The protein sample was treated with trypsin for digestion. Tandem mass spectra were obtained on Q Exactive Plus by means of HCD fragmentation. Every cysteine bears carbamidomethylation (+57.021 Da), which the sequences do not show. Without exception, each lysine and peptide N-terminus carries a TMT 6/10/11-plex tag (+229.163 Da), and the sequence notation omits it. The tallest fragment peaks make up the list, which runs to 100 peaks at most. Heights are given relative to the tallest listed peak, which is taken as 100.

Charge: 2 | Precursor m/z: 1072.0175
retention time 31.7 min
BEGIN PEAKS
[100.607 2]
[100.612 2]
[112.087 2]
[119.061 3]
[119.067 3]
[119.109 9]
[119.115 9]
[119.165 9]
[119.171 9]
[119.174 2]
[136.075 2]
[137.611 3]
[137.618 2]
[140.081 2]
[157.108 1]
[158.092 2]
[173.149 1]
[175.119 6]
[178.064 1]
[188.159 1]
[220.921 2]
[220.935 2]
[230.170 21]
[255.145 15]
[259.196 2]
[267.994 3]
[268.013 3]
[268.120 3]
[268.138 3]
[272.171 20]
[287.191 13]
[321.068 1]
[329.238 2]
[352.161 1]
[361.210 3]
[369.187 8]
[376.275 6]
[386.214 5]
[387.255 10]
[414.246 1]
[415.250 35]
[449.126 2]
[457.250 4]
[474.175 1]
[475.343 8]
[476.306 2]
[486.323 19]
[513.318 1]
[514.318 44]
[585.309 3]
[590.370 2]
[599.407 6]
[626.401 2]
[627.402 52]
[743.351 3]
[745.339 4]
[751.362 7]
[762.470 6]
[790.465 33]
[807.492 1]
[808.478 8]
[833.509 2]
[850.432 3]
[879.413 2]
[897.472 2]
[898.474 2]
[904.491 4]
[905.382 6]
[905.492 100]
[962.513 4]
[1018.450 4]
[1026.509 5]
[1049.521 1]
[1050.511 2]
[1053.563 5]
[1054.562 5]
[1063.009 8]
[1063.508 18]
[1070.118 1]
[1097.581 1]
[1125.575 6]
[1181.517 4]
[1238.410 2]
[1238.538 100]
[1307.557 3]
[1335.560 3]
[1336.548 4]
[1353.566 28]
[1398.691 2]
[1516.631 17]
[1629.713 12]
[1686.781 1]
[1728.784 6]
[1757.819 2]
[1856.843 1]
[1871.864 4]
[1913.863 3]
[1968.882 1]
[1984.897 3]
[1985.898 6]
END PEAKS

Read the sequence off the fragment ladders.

The 2+ precursor ion, m/z 1072.0175, has neutral mass 2142.020 Da.

y series, reading in from the C-terminus, initial value water plus a proton (19.018):
y1 175.119: +156.101 = R
y2 272.171: +97.052 = P
y3 386.214: +114.043 = N
y4 457.250: +71.036 = A
y5 585.309: +128.059 = Q
y6 745.339: +160.030 = C(+57.02)
y8 1018.450: +273.111 = a gap consistent with C(+57.02) + L/I, or S + W
y9 1181.517: +163.067 = Y
y10 1238.538: +57.021 = G
y11 1353.566: +115.028 = tentatively D
y12 1516.631: +163.065 = Y
y13 1629.713: +113.082 = L/I
y14 1728.784: +99.071 = V
y15 1856.843: +128.059 = Q
From the final y ion to the whole peptide (MH+): 286.18 = G with the terminal +229.16

b-ion series, N-terminus onward, starting at 1.007 (a proton):
b1 287.191: +286.184 = G with the terminal +229.16
b2 415.250: +128.059 = Q
b3 514.318: +99.068 = V
b4 627.402: +113.084 = L/I
b5 790.465: +163.063 = Y
b6 905.492: +115.027 = tentatively D
b7 962.513: +57.021 = G
b8 1125.575: +163.062 = Y
b10 1398.691: +273.116 = a gap consistent with C(+57.02) + L/I, or S + W
b12 1686.781: +288.090 = a gap consistent with C(+57.02) + Q
b13 1757.819: +71.038 = A
b14 1871.864: +114.045 = N
Difference between MH+ less water and the last b ion: 253.15 = a gap consistent with P + R

These steps get as far as GQVLY(115.027 Da)GY(273.116 Da)CQANPR, leaving the gaps open. Mass does not tell L from I, so L stands for either.

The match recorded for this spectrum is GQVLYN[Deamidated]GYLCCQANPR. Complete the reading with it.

The gap of 115.027 is N[Deamidated], calculated 115.027.
The gap of 273.116 is LC[Carbamidomethyl], calculated 273.115.
Peptide mass: 2142.019 Da (calculated).

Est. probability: 99%
Fragment ions: {"175.12": "y1 +R", "272.17": "y2 +P", "386.21": "y3 +N", "457.25": "y4 +A", "585.31": "y5 +Q", "745.34": "y6 +C", "1018.45": "y8 +LC", "1181.52": "y9 +Y", "1238.54": "y10 +G", "1353.57": "y11 +N[Deamidated]", "1516.63": "y12 +Y", "1629.71": "y13 +L", "1728.78": "y14 +V", "1856.84": "y15 +Q", "287.19": "b1 +G", "415.25": "b2 +Q", "514.32": "b3 +V", "627.40": "b4 +L", "790.47": "b5 +Y", "905.49": "b6 +N[Deamidated]", "962.51": "b7 +G", "1125.58": "b8 +Y", "1398.69": "b10 +LC", "1686.78": "b12 +CQ", "1757.82": "b13 +A", "1871.86": "b14 +N", "157.11": "y1-H2O", "158.09": "y1-NH3", "255.15": "y2-NH3", "369.19": "y3-NH3", "1336.55": "y11-NH3", "259.20": "a1", "387.26": "a2", "486.32": "a3", "599.41": "a4", "762.47": "a5", "1097.58": "a8", "1063.01": "precursor-H2O 2+", "1063.51": "precursor-NH3 2+", "321.07": "internal CC", "449.13": "internal CCQ", "474.18": "internal CQAN", "112.09": "R-NH3 immonium", "136.08": "Y immonium", "230.17": "cleaved tag"}